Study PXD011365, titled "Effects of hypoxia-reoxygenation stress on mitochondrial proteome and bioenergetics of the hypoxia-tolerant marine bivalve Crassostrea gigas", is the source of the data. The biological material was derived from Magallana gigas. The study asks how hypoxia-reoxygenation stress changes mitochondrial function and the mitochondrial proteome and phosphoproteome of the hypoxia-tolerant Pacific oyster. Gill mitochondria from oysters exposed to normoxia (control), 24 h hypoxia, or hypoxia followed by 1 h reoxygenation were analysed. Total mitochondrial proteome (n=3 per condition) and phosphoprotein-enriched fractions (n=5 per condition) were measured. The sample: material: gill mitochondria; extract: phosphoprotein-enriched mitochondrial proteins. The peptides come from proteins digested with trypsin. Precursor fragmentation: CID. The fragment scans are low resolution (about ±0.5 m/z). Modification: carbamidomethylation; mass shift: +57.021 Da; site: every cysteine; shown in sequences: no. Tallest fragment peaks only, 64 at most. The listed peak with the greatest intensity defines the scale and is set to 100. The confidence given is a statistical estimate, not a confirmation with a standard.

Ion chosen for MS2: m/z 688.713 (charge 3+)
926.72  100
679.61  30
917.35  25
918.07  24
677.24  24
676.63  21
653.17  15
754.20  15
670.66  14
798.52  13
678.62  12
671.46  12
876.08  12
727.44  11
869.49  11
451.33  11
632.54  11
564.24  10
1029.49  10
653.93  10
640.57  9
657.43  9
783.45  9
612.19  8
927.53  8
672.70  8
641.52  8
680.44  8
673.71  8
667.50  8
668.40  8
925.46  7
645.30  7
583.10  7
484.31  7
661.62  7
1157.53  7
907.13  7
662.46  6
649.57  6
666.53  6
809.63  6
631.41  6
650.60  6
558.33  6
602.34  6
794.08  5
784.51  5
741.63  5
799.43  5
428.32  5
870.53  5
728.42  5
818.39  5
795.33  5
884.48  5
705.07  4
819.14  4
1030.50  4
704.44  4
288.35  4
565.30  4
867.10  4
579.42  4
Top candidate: IVTDEVKPALNTVTVSSYK (confidence 99%)
Modifications: none | Elemental formula: C92H154N22O31 | Theoretical neutral mass: 2063.1150 Da | Share of listed intensity explained: 30% | Bonds covered: 10 of 18 | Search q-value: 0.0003 | Measured neutral mass: 2063.117 Da
Peak assignments: 484.31 [y4] | 558.33 [b5] | 632.54 [b12-H2O²⁺] | 640.57 [y12²⁺] | 657.43 [b6] | 704.44 [y13²⁺] | 741.63 [b14²⁺] | 754.20 [y14²⁺] | 783.45 [y7] | 784.51 [y7 M+1] | 818.39 [y15²⁺] | 876.08 [y16²⁺] | 884.48 [y8] | 926.72 [y17²⁺]